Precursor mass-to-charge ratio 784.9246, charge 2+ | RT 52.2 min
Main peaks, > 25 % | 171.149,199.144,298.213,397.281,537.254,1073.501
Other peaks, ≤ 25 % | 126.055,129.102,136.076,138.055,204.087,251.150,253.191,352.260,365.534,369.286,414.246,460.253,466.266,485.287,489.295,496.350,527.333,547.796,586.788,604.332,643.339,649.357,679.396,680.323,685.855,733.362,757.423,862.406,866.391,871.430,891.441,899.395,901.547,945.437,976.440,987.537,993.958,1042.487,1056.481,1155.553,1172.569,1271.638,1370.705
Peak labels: 489.30: y3 +WKR; 733.36: y5 +ED; 862.41: y6 +E; 976.44: y7 +N; 1073.50: y8 +P; 537.25: y8++; 1172.57: y9 +V; 586.79: y9++; 1271.64: y10 +V; 1370.71: y11 +V; 685.86: y11++; 199.14: b2 +VV; 298.21: b3 +V; 397.28: b4 +V; 496.35: b5 +V; 1056.48: y8-NH3; 1155.55: y9-NH3; 171.15: a2; 369.29: a4
Proposed peptide: VVVVVPNEEDWKR (confidence 99%)
Modifications: none | Theoretical neutral mass: 1567.8358 Da | Precursor mass error: -0.8 ppm | Explained intensity: 71% | Bond coverage: 8 of 12 | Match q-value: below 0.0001 | Protein match: Heterogeneous nuclear ribonucleoprotein U-like protein 2 (Hnrnpul2, Q00PI9) | Position in protein: 557-569 | Protein's organism: Mus musculus

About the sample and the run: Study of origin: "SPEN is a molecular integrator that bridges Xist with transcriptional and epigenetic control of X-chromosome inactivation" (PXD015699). The sample is from Mus musculus. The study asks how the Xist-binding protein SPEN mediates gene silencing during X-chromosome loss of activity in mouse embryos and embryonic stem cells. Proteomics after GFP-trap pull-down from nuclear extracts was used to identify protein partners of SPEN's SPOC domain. The sample: material: nuclear extract; extract: GFP-trap immunoprecipitate. Cleavage enzyme: trypsin. The fragmentation method was HCD, and the measurements were made on Q Exactive HF-X.